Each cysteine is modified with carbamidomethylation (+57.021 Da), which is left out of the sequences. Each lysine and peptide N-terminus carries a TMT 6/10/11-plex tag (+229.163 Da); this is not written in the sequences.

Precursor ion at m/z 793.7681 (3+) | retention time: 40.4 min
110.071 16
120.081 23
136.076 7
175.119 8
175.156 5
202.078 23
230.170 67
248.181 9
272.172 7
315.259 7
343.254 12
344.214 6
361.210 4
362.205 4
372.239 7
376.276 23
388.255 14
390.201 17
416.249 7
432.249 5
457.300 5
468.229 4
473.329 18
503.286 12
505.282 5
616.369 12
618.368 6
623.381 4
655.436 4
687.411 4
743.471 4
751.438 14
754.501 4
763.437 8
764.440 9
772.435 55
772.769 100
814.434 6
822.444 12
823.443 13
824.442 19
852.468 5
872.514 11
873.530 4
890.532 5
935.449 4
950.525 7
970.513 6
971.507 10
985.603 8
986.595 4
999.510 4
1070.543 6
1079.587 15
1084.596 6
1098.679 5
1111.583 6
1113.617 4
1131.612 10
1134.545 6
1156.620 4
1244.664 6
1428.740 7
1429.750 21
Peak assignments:
  120.081 imm(F)
  175.119 y1
  230.170 intact tag
  272.172 y2
  372.239 y4^2+
  388.255 a1
  416.249 b1
  623.381 y8^2+
  687.411 y10^2+
  743.471 y4
  751.438 y12^2+
  772.435 precursor-CH4SO^3+
  772.769 precursor-CH4SO^3+ M+1
  814.434 b5-CH4SO
  852.468 y14^2+
  872.514 y5
  935.449 b6
  985.603 y6
  999.510 b8-CH4SO
  1070.543 b9-CH4SO
  1098.679 y7
  1134.545 b9
Candidate: WM[+15.9949]LSDGAGAFLLENKPR
Confidence: very strong
Formula: C102[13C]8H173N25[15N]2O29S
Monoisotopic mass: 2378.2822 Da
Intensity explained: 49%
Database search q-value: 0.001
Measured neutral mass: 2378.282 Da
Order not shown by the fragments: M2-L3, S4-D5, G8-A9, N14-K15

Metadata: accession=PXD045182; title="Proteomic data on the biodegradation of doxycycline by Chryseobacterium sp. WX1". Material from Chryseobacterium sp. P567 was analysed. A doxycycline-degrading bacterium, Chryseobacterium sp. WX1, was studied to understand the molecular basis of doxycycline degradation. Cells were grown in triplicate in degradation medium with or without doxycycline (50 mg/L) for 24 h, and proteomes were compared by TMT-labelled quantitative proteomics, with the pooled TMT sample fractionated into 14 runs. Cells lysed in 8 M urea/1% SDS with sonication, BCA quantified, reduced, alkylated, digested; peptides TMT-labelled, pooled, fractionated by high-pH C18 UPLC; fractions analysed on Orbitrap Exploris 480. Conditions of this sample: strain: WX1; material: cells; time: 24 h; medium: doxycycline degradation medium. Enzymatic digestion was performed using trypsin. Which instrument and fragmentation? Orbitrap Exploris 480 and HCD.